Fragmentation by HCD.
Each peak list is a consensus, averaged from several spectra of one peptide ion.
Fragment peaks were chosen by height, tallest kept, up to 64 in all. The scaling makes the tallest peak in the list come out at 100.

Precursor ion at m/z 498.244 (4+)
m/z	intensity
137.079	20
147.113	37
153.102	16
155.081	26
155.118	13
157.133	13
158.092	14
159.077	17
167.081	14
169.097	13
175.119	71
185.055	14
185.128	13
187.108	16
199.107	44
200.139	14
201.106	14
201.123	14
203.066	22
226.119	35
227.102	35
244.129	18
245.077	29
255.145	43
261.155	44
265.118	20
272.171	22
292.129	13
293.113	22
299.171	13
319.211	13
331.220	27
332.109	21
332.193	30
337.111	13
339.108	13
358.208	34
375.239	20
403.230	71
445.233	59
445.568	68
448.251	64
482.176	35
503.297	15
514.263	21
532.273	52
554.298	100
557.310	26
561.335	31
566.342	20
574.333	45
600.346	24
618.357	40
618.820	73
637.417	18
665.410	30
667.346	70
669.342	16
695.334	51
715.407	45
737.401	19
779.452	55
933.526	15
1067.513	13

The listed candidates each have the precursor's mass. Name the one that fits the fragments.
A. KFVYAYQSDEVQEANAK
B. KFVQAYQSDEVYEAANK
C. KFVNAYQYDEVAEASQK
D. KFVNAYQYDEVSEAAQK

Option: B; peptide: KFVQAYQSDEVYEAANK.

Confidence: 99%
Identified fragments: y1 = 147.11, y2-NH3 = 244.13, y2 = 261.16, int(VQA) = 299.17, int(SDE) = 332.11, y3 = 332.19, b3-NH3 = 358.21, b3 = 375.24, y4 = 403.23, b4 = 503.30, y5-H2O = 514.26, y5 = 532.27, b5-NH3 = 557.31, b5 = 574.33, y6 = 695.33, b6 = 737.40, b9 = 1067.51